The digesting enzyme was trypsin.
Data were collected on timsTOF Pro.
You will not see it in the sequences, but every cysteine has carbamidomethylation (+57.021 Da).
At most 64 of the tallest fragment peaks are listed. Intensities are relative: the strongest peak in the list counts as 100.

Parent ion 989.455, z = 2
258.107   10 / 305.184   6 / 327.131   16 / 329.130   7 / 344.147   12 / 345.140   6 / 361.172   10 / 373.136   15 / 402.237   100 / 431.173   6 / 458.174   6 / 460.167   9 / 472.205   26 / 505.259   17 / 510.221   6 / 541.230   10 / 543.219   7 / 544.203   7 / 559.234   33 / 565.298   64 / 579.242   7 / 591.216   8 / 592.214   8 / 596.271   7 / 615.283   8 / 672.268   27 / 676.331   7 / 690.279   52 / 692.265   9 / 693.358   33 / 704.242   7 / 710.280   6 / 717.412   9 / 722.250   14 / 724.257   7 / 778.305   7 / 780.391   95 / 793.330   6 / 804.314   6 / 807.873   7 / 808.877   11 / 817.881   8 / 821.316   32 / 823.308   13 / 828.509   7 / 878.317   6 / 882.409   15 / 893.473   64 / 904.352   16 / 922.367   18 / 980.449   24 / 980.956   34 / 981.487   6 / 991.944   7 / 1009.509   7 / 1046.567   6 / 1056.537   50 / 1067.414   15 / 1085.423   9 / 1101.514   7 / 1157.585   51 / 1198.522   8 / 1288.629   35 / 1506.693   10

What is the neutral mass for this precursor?
The expression (m/z − 1.00728) × 2 evaluates to 1976.895 Da.

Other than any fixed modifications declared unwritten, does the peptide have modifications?
Negative.

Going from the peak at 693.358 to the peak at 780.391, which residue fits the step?
Observed difference: 87.033. Matching residue: serine (S). Residue mass: 87.032.

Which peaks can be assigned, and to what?
402.237 y4, 780.391 y7, 565.298 y5, 893.473 y8, 690.279 b6, 1157.585 y10, 1056.537 y9, 1288.629 y11, 980.956 precursor-H2O 2+ M+1, 559.234 b5, 693.358 y6, 821.316 b7, 672.268 b6-H2O, 472.205 b4, 980.449 precursor-H2O 2+, 922.367 b8, 904.352 b8-H2O, 327.131 EQS-H2O internal, 373.136 DEQ internal, 1067.414 b9-H2O, 882.409 y15 2+, 344.147 b3, 808.877 y14-H2O 2+, 1506.693 y13, 258.107 EQ internal, 541.230 b5-H2O, 1085.423 b9, 460.167 DEQS internal, 1198.522 b10, 817.881 y14 2+, 676.331 y6-NH3, 305.184 y3, 345.140 EQS internal

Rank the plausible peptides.
VDEQSMMTYLSQYPSAK
How sure: almost certain

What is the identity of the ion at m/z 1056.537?
m/z: 1056.537 | Ion: y9 | Description: the last 9 residues (YLSQYPSAK), charge 1+

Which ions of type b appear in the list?
b3, b4, b5, b6, b7, b8, b9 and b10.

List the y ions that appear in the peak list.
y3, y4, y5, y6, y7, y8, y9, y10, y11, y13, y14 and y15.